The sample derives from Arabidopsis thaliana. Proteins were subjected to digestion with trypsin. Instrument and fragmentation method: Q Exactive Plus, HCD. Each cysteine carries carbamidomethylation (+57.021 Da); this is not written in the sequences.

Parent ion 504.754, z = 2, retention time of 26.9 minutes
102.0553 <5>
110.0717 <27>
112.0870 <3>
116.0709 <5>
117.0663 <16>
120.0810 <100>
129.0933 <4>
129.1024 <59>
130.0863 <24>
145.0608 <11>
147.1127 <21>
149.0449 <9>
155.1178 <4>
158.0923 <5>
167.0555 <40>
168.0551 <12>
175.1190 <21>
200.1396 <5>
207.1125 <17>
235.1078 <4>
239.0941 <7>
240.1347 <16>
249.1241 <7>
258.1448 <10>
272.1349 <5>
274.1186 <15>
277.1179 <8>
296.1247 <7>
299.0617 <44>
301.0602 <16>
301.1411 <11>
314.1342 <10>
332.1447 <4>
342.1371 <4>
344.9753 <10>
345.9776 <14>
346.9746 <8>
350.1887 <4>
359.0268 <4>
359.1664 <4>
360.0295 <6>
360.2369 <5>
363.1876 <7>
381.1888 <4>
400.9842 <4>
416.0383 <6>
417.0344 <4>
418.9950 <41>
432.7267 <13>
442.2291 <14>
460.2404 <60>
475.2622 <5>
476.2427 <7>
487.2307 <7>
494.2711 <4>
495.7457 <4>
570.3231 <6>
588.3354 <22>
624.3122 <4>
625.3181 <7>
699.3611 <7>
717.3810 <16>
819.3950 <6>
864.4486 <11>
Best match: GSFEKPSEK
P(correct): 0.99
Mods: none; Calculated monoisotopic mass: 1007.4924 Da; Intensity explained: 56%; Backbone bonds with an ion: 7 of 8; Measured neutral mass: 1007.493 Da
Annotated peaks:
102.0553 <5> "immonium E"
110.0717 <27> "unassigned"
112.0870 <3> "unassigned"
116.0709 <5> "unassigned"
117.0663 <16> "a2"
120.0810 <100> "immonium F"
129.0933 <4> "unassigned"
129.1024 <59> "y1-H2O"
130.0863 <24> "y1-NH3"
145.0608 <11> "b2"
147.1127 <21> "y1"
149.0449 <9> "unassigned"
155.1178 <4> "unassigned"
158.0923 <5> "unassigned"
167.0555 <40> "unassigned"
168.0551 <12> "unassigned"
175.1190 <21> "unassigned"
200.1396 <5> "unassigned"
207.1125 <17> "internal SF-CO"
235.1078 <4> "internal SF"
239.0941 <7> "unassigned"
240.1347 <16> "unassigned"
249.1241 <7> "internal FE-CO"
258.1448 <10> "y2-H2O"
272.1349 <5> "unassigned"
274.1186 <15> "b3-H2O"
277.1179 <8> "internal FE"
296.1247 <7> "internal PSE-H2O"
299.0617 <44> "unassigned"
301.0602 <16> "unassigned"
301.1411 <11> "unassigned"
314.1342 <10> "internal PSE"
332.1447 <4> "unassigned"
342.1371 <4> "unassigned"
344.9753 <10> "unassigned"
345.9776 <14> "unassigned"
346.9746 <8> "unassigned"
350.1887 <4> "y6-H2O 2+"
359.0268 <4> "unassigned"
359.1664 <4> "unassigned"
360.0295 <6> "unassigned"
360.2369 <5> "unassigned"
363.1876 <7> "y3"
381.1888 <4> "unassigned"
400.9842 <4> "unassigned"
416.0383 <6> "unassigned"
417.0344 <4> "unassigned"
418.9950 <41> "unassigned"
432.7267 <13> "y7 2+"
442.2291 <14> "y4-H2O"
460.2404 <60> "y4"
475.2622 <5> "unassigned"
476.2427 <7> "y8 2+"
487.2307 <7> "unassigned"
494.2711 <4> "unassigned"
495.7457 <4> "precursor-H2O 2+"
570.3231 <6> "y5-H2O"
588.3354 <22> "y5"
624.3122 <4> "unassigned"
625.3181 <7> "unassigned"
699.3611 <7> "y6-H2O"
717.3810 <16> "y6"
819.3950 <6> "unassigned"
864.4486 <11> "y7"